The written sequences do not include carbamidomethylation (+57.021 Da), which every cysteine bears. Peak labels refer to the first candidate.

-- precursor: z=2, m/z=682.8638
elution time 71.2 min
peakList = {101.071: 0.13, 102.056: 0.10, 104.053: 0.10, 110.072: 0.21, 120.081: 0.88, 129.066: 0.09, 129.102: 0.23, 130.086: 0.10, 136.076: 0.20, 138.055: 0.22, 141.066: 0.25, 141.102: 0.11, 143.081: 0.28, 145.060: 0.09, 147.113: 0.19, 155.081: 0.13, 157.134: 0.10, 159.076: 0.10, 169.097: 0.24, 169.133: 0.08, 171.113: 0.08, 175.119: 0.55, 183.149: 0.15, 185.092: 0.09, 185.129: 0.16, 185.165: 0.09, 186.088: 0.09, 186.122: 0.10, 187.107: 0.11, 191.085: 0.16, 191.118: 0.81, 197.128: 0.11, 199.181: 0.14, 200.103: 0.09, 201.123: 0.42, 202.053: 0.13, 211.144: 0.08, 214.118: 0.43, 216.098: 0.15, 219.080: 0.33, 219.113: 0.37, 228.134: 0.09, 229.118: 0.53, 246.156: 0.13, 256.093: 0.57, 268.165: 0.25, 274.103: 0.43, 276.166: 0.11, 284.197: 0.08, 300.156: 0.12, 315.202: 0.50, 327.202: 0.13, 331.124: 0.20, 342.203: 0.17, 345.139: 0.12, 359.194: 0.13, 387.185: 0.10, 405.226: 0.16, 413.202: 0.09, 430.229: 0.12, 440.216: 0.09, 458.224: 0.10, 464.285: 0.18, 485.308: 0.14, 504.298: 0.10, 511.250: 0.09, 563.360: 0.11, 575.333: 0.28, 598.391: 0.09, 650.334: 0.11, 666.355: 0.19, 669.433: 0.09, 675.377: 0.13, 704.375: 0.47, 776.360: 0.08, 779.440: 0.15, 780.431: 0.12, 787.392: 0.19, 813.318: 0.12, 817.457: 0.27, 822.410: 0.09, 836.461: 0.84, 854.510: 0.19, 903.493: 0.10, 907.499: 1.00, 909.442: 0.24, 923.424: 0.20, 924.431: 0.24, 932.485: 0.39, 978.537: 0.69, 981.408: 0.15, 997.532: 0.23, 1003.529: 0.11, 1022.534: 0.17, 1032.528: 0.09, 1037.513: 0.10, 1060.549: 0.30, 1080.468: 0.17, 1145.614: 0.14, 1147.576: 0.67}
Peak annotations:
mz,ion
907.50,y8
836.46,y7
978.54,y9
256.09,b3-18
175.12,y1
274.10,b3
141.07,b2-18
136.08,imm(Y)
666.36,y5
779.44,y6
359.19,a4
300.16,DLA internal
430.23,a5
276.17,y2
159.08,b2
458.22,b5
387.19,b4
440.22,b5-18
200.10,AAG internal
511.25,b6-18
Best match: GTDLAAGLNYLTR (very high, 99%)
Modified residues: none
Molecular formula: C59H97N17O20
Error: +2.5 ppm
Backbone bonds with an ion: 9 of 12
Protein: VWFA domain-containing protein (MXAN_5665, Q1D0M0)
Residues the ladder does not order: G1-T2, N9-L11
Likely co-fragmented peptide: AFSGADIEAVMVR, 2+, precursor 683.34. Ions: b2 219.11, y3 405.23, y4 504.30, y5 575.33, y6 704.38, y7 817.46, y8 932.49, y9 1003.53, y10 1060.55, y11 1147.58

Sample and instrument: organism=Myxococcus xanthus DK 1622. Sample conditions: strain: DK1622 derivative. Digestion of the proteins employed trypsin. The peptides were measured on Q Exactive.